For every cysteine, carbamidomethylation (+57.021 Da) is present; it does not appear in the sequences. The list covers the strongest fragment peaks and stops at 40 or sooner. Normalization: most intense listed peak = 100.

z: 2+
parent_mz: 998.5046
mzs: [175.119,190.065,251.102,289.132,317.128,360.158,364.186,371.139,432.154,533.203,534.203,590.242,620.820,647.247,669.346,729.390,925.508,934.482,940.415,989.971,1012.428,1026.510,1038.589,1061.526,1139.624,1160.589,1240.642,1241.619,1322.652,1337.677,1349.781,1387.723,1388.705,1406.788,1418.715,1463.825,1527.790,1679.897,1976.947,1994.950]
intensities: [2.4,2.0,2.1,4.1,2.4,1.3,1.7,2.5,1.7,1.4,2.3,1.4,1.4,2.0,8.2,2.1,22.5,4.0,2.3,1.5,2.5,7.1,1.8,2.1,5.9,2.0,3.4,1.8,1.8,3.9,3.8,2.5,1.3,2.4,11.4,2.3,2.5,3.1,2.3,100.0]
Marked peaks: 175.119 y1 +R | 1026.510 y8 | 1240.642 y10 +TI | 620.820 y10++ | 251.102 b2 +SY | 364.186 b3 +L
Top hit: SYLSSAFTIGTIQEHWR
P(correct): 0.90
Mods: none
Formula: C91H134N24O27
Mass error: +4.8 ppm
Backbone bonds with an ion: 5 of 16
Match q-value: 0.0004
Protein: Heparanase (NEMVEDRAFT_v1g242049, A7S0R9)
Residues: 43-59
Taxon: Nematostella vectensis
Observed mass: 1994.995 Da

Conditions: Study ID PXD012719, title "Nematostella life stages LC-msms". The sample was obtained from Nematostella vectensis. enzyme=trypsin. The instrument used was Q Exactive. Charge deconvolution was applied to those fragments whose charge was readable.